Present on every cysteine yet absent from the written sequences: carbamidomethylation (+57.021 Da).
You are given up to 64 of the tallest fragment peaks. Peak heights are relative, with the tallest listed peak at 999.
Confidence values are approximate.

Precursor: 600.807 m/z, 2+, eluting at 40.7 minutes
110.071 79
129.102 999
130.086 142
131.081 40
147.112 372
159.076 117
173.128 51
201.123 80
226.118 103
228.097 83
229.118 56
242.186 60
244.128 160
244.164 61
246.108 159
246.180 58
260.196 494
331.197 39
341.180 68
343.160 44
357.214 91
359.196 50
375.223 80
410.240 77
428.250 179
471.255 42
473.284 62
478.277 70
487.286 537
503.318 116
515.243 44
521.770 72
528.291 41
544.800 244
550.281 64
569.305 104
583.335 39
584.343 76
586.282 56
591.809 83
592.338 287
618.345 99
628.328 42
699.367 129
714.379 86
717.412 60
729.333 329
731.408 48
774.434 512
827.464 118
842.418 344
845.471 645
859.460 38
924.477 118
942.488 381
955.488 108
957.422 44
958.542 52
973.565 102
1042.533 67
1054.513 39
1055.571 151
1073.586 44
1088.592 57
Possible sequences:
1. TGSLLCGHEVK [confident]
Formula: C50H85N15O17S
Theoretical neutral mass: 1199.5969 Da
Bonds covered: 9 of 10
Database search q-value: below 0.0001
Stretches of unproven order: G7-H8
Fragment matches:
110.071 79 imm. H
129.102 999 y1-18
130.086 142 y1-17
131.081 40 a2
147.112 372 y1
159.076 117 b2
173.128 51 unknown
201.123 80 unknown
226.118 103 unknown
228.097 83 b3-18
229.118 56 unknown
242.186 60 unknown
244.128 160 unknown
244.164 61 unknown
246.108 159 b3
246.180 58 y2
260.196 494 unknown
331.197 39 a4
341.180 68 b4-18
343.160 44 unknown
357.214 91 y3-18
359.196 50 b4
375.223 80 y3
410.240 77 unknown
428.250 179 unknown
471.255 42 unknown
473.284 62 unknown
478.277 70 unknown
487.286 537 unknown
503.318 116 unknown
515.243 44 unknown
521.770 72 y9^2
528.291 41 unknown
544.800 244 unknown
550.281 64 y10^2
569.305 104 y5
583.335 39 unknown
584.343 76 unknown
586.282 56 unknown
591.809 83 unknown
592.338 287 unknown
618.345 99 unknown
628.328 42 unknown
699.367 129 unknown
714.379 86 unknown
717.412 60 unknown
729.333 329 y6
731.408 48 unknown
774.434 512 unknown
827.464 118 unknown
842.418 344 y7
845.471 645 unknown
859.460 38 unknown
924.477 118 unknown
942.488 381 unknown
955.488 108 unknown
957.422 44 unknown
958.542 52 unknown
973.565 102 unknown
1042.533 67 y9
1054.513 39 unknown
1055.571 151 unknown
1073.586 44 unknown
1088.592 57 unknown

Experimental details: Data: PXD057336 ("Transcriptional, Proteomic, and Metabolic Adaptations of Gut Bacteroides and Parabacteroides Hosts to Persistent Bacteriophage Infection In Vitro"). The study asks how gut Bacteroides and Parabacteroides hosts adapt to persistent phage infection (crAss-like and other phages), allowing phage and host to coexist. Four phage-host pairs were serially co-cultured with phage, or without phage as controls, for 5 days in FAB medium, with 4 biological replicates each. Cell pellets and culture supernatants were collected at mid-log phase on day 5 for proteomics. The protein sample was treated with trypsin for digestion. Instrument: Orbitrap Exploris 480 (fragmentation by HCD).